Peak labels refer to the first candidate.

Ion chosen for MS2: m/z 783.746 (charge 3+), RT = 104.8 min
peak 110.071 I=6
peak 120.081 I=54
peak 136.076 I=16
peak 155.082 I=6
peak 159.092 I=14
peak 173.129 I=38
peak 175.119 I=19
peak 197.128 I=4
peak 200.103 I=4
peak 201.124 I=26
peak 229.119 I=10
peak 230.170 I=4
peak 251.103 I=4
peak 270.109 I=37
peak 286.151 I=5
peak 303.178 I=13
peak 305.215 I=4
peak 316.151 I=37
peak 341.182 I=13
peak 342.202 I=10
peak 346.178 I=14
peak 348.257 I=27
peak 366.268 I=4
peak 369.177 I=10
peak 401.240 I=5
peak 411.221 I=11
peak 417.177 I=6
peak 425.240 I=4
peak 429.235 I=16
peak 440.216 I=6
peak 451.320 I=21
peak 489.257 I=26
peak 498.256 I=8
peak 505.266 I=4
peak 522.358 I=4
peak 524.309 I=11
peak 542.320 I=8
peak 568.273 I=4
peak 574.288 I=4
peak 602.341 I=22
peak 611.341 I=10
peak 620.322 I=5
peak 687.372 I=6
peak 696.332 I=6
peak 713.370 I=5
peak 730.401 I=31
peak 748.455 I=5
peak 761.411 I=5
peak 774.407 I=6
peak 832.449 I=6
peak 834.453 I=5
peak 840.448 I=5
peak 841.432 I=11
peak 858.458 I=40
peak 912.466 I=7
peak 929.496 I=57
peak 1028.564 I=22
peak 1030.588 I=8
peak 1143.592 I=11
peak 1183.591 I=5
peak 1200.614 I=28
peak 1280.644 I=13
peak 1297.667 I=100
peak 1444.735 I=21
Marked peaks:
mz,ion
175.119,y1
303.178,y2
489.257,y3
602.341,y4
730.401,y5
858.458,y6
929.496,y7
1028.564,y8
1143.592,y9
1200.614,y10
1297.667,y11
1444.735,y12
201.124,b2
316.151,b3
429.235,b4
542.320,b5
286.151,y2-NH3
713.370,y5-NH3
841.432,y6-NH3
912.466,y7-NH3
1183.591,y10-NH3
1280.644,y11-NH3
411.221,b4-H2O
524.309,b5-H2O
687.372,b6-H2O
774.407,b7-H2O
173.129,a2
401.240,a4
155.082,internal PG
200.103,internal AQ
229.119,internal DL
251.103,internal YS
270.109,internal PGD
342.202,internal DLL
369.177,internal PGDV
417.177,internal FPGD
440.216,internal PGDVA
505.266,internal DLLY
568.273,internal PGDVAQ
120.081,immonium F
136.076,immonium Y
159.092,immonium W
Match: TVDLLYSIFPGDVAQQLWQR
Est. probability: 0.99
Molecular formula: C109H165N27O31; Calculated monoisotopic mass: 2348.2165 Da; Share of listed intensity explained: 82%; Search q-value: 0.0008; Residues whose order the peaks leave open: T1-V2, Y6-I8

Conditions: Sample from Rattus norvegicus. Recorded for this sample: material: hippocampus; time: young adult (8 weeks old at start); tmt mix: ethanol gavage and water gavage rats; fraction: 11. Digested with trypsin. Recorded on Q Exactive HF.